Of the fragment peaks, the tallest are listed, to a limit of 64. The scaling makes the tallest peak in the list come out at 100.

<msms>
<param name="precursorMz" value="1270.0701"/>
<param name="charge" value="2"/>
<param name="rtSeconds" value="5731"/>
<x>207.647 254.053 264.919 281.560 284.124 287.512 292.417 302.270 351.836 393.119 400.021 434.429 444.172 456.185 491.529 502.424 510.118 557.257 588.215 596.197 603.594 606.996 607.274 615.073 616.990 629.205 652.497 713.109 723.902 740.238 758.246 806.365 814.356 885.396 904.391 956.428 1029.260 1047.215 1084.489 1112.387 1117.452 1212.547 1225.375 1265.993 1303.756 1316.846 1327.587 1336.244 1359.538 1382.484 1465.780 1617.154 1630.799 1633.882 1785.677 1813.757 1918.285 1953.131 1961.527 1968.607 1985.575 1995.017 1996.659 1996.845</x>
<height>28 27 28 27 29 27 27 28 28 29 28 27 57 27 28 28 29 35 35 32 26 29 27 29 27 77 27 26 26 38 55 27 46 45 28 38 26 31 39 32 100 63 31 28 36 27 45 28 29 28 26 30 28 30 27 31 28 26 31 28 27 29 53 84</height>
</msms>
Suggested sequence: NEAELEQAAQQPLPADDDDELLD
ID confidence: strong, 90%
Chemical formula: C105H163N27O46
Matched intensity: 26%
Cleavages seen: 8 of 22
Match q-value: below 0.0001
Organism: Chlamydomonas reinhardtii
Observed mass: 2538.126 Da
Marked peaks: {"284.124": "int. PAD", "444.172": "b4", "557.257": "b5", "629.205": "int. PADDDD", "814.356": "b7", "885.396": "b8", "956.428": "b9", "1084.489": "b10", "1117.452": "y10", "1212.547": "b11", "1327.587": "y12"}

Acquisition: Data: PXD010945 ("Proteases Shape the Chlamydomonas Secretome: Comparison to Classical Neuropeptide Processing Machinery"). Sampled organism(s): Chlamydomonas reinhardtii. Sample details: material: soluble secretome of mating gametes; extract: SDS-PAGE gel slice, tryptic digest. Digested with trypsin. What were the spectra measured on? Orbitrap Fusion.